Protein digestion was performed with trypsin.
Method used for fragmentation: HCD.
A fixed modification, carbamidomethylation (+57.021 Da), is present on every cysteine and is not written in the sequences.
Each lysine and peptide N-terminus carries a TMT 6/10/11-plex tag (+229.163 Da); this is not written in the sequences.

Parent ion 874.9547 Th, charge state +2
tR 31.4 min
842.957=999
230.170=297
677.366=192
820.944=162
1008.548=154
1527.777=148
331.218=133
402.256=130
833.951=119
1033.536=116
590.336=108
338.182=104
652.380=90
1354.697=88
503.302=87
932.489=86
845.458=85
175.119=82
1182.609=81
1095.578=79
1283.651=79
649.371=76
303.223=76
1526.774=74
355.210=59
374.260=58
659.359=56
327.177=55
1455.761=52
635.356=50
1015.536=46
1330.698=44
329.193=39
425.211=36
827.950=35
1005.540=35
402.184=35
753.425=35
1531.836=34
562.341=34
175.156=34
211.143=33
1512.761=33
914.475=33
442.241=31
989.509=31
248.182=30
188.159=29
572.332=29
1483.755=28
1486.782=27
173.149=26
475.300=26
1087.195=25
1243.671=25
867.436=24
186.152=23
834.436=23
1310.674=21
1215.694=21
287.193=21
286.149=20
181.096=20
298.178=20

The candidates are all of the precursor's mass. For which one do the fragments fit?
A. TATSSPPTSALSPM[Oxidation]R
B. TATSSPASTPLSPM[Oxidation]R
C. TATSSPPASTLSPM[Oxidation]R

Answer: B (TATSSPASTPLSPM[Oxidation]R). The b and y ions that match come to 8 for A, 11 for B and 8 for C.

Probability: 99%
Fragment assignments: 175.119 y1; 331.218 b1; 402.256 b2; 503.302 b3; 590.336 b4; 677.366 b5; 845.458 b7; 932.489 b8; 1033.536 b9; 1243.671 b11; 1330.698 b12; 355.210 y3-CH4SO; 402.184 y3-NH3; 442.241 y4-CH4SO; 652.380 y6-CH4SO; 753.425 y7-CH4SO; 1008.548 y10-CH4SO; 1095.578 y11-CH4SO; 1182.609 y12-CH4SO; 1283.651 y13-CH4SO; 1354.697 y14-CH4SO; 659.359 b5-H2O; 914.475 b8-H2O; 303.223 a1; 374.260 a2; 562.341 a4; 649.371 a5; 1005.540 a9; 842.957 precursor-CH4SO²⁺; 298.178 int. PLS; 230.170 tag ion